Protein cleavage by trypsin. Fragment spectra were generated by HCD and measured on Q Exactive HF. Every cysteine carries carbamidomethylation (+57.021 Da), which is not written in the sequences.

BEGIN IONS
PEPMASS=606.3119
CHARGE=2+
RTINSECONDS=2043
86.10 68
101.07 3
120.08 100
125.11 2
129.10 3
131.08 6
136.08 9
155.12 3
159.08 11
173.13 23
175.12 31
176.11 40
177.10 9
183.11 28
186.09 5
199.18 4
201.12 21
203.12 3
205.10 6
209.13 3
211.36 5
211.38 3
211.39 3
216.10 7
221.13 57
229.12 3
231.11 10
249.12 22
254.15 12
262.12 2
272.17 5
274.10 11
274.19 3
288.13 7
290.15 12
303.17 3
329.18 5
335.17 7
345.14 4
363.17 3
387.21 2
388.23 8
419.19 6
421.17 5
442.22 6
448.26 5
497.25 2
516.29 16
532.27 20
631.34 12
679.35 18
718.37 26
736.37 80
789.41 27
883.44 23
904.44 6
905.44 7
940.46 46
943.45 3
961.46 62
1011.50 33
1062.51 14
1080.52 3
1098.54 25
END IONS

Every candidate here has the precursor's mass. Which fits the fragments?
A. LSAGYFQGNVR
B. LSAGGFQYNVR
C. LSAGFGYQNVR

The peptide is LSAGFGYQNVR (C).

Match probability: 99%
Interpreted peaks: 86.10 L/I immonium, 101.07 Q immonium, 120.08 F immonium, 131.08 internal SA-CO, 136.08 Y immonium, 159.08 internal SA, 173.13 a2, 175.12 y1, 177.10 internal GF-CO, 183.11 b2-H2O, 201.12 b2, 205.10 internal GF, 216.10 internal SAG, 254.15 b3-H2O, 262.12 internal GFG, 274.19 y2, 329.18 b4, 363.17 internal SAGF, 388.23 y3, 442.22 y7^2+, 516.29 y4, 679.35 y5, 736.37 y6, 883.44 y7, 940.46 y8, 1011.50 y9, 1080.52 y10-H2O, 1098.54 y10